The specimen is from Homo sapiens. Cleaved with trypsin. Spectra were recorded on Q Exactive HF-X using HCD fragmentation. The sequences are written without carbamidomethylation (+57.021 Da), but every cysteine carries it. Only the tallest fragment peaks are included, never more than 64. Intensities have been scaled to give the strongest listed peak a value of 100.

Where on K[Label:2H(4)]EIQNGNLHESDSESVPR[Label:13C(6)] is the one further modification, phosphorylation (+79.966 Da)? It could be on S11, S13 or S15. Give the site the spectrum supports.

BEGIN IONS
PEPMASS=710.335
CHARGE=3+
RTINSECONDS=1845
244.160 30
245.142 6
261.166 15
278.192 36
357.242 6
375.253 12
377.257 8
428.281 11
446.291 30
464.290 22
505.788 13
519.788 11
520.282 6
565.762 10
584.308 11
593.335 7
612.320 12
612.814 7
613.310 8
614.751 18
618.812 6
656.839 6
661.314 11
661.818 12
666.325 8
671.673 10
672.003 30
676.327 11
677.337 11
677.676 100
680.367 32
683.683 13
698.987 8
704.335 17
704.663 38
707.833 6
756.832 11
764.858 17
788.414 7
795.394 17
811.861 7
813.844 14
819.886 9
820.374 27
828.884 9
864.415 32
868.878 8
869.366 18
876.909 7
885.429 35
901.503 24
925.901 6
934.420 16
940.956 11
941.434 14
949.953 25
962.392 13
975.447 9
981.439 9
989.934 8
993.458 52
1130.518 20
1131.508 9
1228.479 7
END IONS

Agreement with y(6) at 680.367 and y(7) at 795.394 is found for S11 but not for S13. The assignment to S11 agrees with y(4) at 464.290, y(6) at 680.367 and y(7) at 795.394, while the assignment to S15 does not. Position of the modification: S11. Written out: K[Label:2H(4)]EIQNGNLHES[Phospho]DSESVPR[Label:13C(6)].

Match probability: 0.99
Fragment matches: 244.160 b(2)-H2O, 245.142 b(2)-NH3, 261.166 y(2)-NH3, 278.192 y(2), 357.242 b(3)-H2O, 375.253 b(3), 377.257 y(3), 464.290 y(4), 519.788 b(9)++, 565.762 y(10)-H3PO4++, 584.308 b(10)++, 593.335 y(5), 614.751 y(10)++, 618.812 b(11)-H3PO4++, 676.327 b(12)-H3PO4++, 677.676 precursor-H3PO4+++, 680.367 y(6), 704.335 precursor-H2O+++, 704.663 precursor-NH3+++, 707.833 y(13)-H3PO4++, 756.832 y(13)++, 764.858 y(14)-H3PO4++, 788.414 b(7), 795.394 y(7), 813.844 y(14)++, 828.884 y(15)-H3PO4++, 864.415 y(8)-H3PO4, 868.878 y(15)-H2O++, 869.366 y(15)-NH3++, 885.429 y(16)-H3PO4++, 901.503 b(8), 925.901 y(16)-NH3++, 934.420 y(16)++, 949.953 y(17)-H3PO4++, 962.392 y(8), 989.934 y(17)-H2O++, 993.458 y(9)-H3PO4, 1130.518 y(10)-H3PO4, 1228.479 y(10)